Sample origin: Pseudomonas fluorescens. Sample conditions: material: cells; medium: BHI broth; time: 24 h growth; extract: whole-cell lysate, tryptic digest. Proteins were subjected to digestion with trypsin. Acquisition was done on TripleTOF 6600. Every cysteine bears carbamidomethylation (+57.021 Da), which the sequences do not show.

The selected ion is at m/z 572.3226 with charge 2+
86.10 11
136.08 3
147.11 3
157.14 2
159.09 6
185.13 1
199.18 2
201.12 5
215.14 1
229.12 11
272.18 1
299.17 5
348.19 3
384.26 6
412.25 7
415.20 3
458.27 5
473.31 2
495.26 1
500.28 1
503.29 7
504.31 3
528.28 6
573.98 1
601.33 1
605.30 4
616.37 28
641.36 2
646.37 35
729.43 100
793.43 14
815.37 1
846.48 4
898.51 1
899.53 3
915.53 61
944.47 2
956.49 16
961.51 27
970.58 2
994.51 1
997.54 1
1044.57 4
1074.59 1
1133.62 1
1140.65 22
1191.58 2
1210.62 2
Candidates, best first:
  VEWLIDQLK (confidence 0.99)
PTMs: none | Chemical formula: C54H86N12O15 | Calculated monoisotopic mass: 1142.6336 Da | Precursor error: -2.5 ppm | Bond coverage: 6 of 8 | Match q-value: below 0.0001 | Protein match: RNA polymerase-associated protein RapA (rapA, Q3KGV8) | Location: 474-482 | Organism: Pseudomonas fluorescens | Observed mass: 1142.631 Da
Peaks accounted for: 915.53 [y_7] | 616.37 [y_5] | 86.10 [imm. L/I] | 229.12 [b_2] | 503.29 [y_4] | 528.28 [b_4] | 159.09 [imm. W] | 458.27 [y_7++] | 201.12 [a_2] | 1044.57 [y_8] | 147.11 [y_1] | 415.20 [b_3] | 641.36 [b_5] | 898.51 [y_7-NH3] | 997.54 [b_8]